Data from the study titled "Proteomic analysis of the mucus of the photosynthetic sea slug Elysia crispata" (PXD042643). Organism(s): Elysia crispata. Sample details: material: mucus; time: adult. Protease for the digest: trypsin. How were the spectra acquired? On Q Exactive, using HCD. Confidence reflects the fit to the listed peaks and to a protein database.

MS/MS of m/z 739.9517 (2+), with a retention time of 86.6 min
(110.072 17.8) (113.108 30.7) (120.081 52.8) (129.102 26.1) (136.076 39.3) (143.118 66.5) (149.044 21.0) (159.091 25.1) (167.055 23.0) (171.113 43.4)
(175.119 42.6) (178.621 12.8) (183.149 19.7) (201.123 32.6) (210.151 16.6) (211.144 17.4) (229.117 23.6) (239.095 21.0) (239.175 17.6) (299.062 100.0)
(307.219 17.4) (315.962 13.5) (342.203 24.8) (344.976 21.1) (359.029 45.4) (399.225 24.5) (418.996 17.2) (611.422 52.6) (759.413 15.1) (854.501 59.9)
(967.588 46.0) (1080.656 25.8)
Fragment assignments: 143.118 (a2+) | 171.113 (b2+) | 175.119 (y1+) | 342.203 (ILD internal) | 399.225 (b4+) | 611.422 (y5+) | 854.501 (y7+) | 967.588 (y8+) | 1080.656 (y9+)
Candidate: GILDLLNEPLLLR
Probability: 99%
Calculated mass: 1477.8868 Da; Mass error: +1.4 ppm; Bonds covered: 6 of 12; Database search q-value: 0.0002; From protein: MARVEL domain-containing protein (RRG08_028528, A0AAE1CUR0); Location: 2-14; Measured neutral mass: 1477.889 Da; Residues the ladder does not order: G1-I2, L3-D4, N7-E8, P9-L12